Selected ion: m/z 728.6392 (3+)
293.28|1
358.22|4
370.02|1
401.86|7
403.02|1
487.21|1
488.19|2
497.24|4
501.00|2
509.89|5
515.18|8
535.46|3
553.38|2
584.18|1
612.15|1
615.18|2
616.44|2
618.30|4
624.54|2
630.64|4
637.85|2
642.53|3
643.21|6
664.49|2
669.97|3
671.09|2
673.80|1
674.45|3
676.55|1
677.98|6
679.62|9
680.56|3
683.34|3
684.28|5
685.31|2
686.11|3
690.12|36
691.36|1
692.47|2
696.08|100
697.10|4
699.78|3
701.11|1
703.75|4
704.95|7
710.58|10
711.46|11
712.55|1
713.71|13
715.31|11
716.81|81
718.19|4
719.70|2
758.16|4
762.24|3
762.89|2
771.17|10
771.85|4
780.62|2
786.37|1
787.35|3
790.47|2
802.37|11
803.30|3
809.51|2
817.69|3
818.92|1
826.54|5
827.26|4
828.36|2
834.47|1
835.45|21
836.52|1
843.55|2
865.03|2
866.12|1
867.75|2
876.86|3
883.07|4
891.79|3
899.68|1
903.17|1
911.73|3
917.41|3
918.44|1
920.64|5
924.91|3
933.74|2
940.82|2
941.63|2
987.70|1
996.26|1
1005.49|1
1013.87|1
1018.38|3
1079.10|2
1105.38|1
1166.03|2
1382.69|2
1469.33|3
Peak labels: 618.30 is y4; 715.31 is y5 +P; 358.22 is y5++; 802.37 is y6 +S; 917.41 is y7 +D; 1018.38 is y8 +T; 1105.38 is y9 +S; 553.38 is y9++; 713.71 is y12++ +S[+79.9663]PG; 771.17 is y13++ +D; 835.45 is y14++ +Q; 515.18 is b5; 643.21 is b6 +Q; 758.16 is b7 +D; 876.86 is b16++; 497.24 is b5-H2O; 827.26 is b8-H3PO4; 696.08 is p-H3PO4+++; 803.30 is y6 isotope; 828.36 is b8-H3PO4 isotope; 918.44 is y7 isotope
Suggested sequence: ASWGLQDS[+79.9663]PGSTDSPWQER
Match confidence: 99%
Formula: C90H131N26O36P
Monoisotopic mass: 2182.8957 Da
Precursor mass error: +0.0 ppm
Share of listed intensity explained: 40%
Cleavages seen: 10 of 18
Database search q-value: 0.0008
Protein: Inner centromere protein (Incenp, Q9WU62)
Position in protein: 238-256
Precursor neutral mass: 2182.896 Da
Order not fixed by the main ion series: A1-L5, S8-G10, Q17-R19

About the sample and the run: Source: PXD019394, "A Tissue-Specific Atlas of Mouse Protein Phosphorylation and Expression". Sample source (organism): Mus musculus. The enzyme used for digestion was trypsin. Fragment spectra were generated by CID and measured on LTQ Orbitrap. Expect fragment mass errors of up to 0.5 m/z.